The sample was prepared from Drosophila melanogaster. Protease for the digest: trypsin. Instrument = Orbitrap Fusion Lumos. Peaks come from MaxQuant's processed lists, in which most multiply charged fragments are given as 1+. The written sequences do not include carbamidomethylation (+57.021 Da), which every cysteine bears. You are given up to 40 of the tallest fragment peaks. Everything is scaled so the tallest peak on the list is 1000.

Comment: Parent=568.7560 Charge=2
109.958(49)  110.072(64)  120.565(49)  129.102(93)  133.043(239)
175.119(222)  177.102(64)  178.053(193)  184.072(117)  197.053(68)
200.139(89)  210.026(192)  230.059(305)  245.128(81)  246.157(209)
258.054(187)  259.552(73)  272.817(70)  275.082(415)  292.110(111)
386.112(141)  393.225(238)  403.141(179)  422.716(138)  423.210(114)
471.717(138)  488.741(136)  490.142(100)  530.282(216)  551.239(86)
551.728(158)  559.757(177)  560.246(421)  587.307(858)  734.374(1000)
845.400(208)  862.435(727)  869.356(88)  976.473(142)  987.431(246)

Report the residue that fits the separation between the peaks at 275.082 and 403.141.
Gap: 128.059 | Match: glutamine (Q) | Residue mass: 128.059

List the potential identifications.
- CNQFGHFAR - 99%

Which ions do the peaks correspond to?
734.374 y6, 587.307 y5, 862.435 y7, 560.246 precursor-17^2+, 275.082 b2, 133.043 a1, 393.225 y3, 175.119 y1, 530.282 y4, 246.157 y2, 845.400 y7-17, 258.054 b2-17, 403.141 b3, 559.757 precursor-18^2+, 976.473 y8, 386.112 b3-17, 488.741 y8^2+, 423.210 y7-17^2+, 110.072 immonium H

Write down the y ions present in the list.
y1, y2, y3, y4, y5, y6, y7 and y8.

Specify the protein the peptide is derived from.
CCHC-type zinc finger nucleic acid binding protein (CNBP, Q8T8R1), residues 60 to 68.

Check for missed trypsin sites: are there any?
It has none.